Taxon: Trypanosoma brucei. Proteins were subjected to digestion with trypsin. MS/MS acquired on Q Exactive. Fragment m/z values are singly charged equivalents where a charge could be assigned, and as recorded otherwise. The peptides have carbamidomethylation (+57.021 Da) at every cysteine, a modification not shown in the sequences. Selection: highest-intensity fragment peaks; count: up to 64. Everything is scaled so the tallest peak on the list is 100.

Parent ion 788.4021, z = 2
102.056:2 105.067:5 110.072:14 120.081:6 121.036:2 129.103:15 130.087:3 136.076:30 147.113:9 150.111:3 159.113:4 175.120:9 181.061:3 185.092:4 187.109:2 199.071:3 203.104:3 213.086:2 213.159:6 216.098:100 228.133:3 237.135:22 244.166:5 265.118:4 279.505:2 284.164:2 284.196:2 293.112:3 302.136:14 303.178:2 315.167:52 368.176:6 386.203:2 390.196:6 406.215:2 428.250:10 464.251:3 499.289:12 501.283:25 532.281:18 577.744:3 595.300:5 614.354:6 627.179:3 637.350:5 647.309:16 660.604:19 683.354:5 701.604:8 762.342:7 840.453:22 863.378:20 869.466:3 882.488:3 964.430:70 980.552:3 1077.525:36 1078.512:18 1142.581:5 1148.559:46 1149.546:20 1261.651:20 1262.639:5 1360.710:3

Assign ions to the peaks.
| m/z | ion |
|---|---|
| 175.120 | y1 |
| 303.178 | y2 |
| 532.281 | y4 |
| 647.309 | y5 |
| 762.342 | y6 |
| 863.378 | y7 |
| 964.430 | y8 |
| 1077.525 | y9 |
| 1148.559 | y10 |
| 1261.651 | y11 |
| 1360.710 | y12 |
| 216.098 | b2 |
| 315.167 | b3 |
| 428.250 | b4 |
| 499.289 | b5 |
| 199.071 | b2-NH3 |
| 185.092 | internal TT-H2O |
| 203.104 | internal TT |
| 213.159 | internal VL |
| 228.133 | internal QV |
| 284.196 | internal VLA |

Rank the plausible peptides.
* SQVLALTTDDTQQR | confident